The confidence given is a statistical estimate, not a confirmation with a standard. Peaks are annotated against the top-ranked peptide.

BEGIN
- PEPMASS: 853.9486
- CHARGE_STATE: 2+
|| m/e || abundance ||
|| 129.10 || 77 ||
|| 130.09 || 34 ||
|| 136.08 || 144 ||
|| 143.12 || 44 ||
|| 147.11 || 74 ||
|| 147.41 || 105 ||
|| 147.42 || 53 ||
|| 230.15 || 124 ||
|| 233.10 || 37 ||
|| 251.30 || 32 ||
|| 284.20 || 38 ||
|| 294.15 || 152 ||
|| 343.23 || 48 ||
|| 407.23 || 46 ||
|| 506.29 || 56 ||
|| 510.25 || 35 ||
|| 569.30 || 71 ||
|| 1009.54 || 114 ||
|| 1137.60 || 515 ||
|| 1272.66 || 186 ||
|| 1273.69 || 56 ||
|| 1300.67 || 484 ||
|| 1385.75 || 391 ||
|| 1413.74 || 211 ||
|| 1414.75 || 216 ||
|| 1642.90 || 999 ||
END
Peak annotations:
| m/z | ion |
|---|---|
| 147.11 | y1+ |
| 294.15 | y2+ |
| 407.23 | y3+ |
| 284.20 | b3+ |
| 1009.54 | b10+ |
| 1137.60 | b11+ |
| 569.30 | b11++ |
| 1300.67 | b12+ |
| 1413.74 | b13+ |
| 129.10 | y1-H2O+ |
| 130.09 | y1-NH3+ |
| 230.15 | y2-CH4SO+ |
| 343.23 | y3-CH4SO+ |
| 143.12 | a2+ |
| 1385.75 | a13+ |
| 136.08 | imm(Y) |
| 1414.75 | b13+ M+1 |
Possible peptides: {"AVLSNRPEAAQYLM[+15.9949]K": "high, 90%"}
Formula: C74H123N21O23S
Calculated mass: 1705.8821 Da
Mass error: +0.3 ppm
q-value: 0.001
Source protein: asparaginase (LOC113504784, A0A7E5WQV4)
Location: 580-594
Organism: Trichoplusia ni
Order taken from the database: A1-L3, S4-A10

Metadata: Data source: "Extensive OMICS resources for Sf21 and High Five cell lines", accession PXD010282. Organisms in this study: Spodoptera frugiperda and Trichoplusia ni. Enzymatic digestion was performed using trypsin. The software merged each recognised isotope cluster into one peak at charge 1.